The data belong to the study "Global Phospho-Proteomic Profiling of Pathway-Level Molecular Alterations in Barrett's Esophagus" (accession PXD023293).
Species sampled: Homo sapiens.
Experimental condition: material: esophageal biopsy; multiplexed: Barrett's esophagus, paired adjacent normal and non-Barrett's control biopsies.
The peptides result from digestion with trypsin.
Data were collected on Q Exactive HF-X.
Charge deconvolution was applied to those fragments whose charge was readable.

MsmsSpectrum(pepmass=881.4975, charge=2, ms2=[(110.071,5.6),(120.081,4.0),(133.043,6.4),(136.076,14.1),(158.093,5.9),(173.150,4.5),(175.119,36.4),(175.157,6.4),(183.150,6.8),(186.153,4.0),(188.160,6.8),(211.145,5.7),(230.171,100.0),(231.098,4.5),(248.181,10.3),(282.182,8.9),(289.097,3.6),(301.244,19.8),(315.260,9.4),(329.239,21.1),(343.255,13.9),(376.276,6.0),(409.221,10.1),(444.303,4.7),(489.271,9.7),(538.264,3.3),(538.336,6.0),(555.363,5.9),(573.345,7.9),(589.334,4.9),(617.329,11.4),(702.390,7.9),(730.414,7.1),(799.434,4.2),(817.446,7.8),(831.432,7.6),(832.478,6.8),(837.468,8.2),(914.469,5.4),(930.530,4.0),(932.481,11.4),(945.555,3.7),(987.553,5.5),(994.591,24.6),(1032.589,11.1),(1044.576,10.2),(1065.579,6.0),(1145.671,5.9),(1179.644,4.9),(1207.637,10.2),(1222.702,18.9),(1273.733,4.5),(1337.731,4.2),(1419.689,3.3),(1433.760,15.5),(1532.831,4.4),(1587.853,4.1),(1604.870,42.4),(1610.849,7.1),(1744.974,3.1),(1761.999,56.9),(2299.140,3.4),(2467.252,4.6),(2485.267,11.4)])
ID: [TMT6plex]-VC[Carbamidomethyl]QLSLGGYPLAVR
Certainty: almost certain, 99%
Other candidates: n/a
Mods: a TMT 6/10/11-plex tag on the N-terminus and carbamidomethylation on C2
Share of listed intensity explained: 59%
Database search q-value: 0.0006
Taxon: Homo sapiens
Peak annotations: immonium C(cam) = 133.043; immonium Y = 136.076; y1-NH3 = 158.093; y1 = 175.119; intact tag = 230.171; PLA internal = 282.182; a1 = 301.244; b1 = 329.239; b2 = 489.271; y5-NH3 = 538.336; y5 = 555.363; y11^2 = 573.345; a3 = 589.334; b3 = 617.329; b4 = 730.414; b5-H2O = 799.434; b5 = 817.446; y8 = 832.478; b6 = 930.530; y9 = 945.555; b7 = 987.553; y10 = 1032.589; b8 = 1044.576; y11 = 1145.671; a9 = 1179.644; b9 = 1207.637; y12 = 1273.733; y13 = 1433.760; parent = 1761.999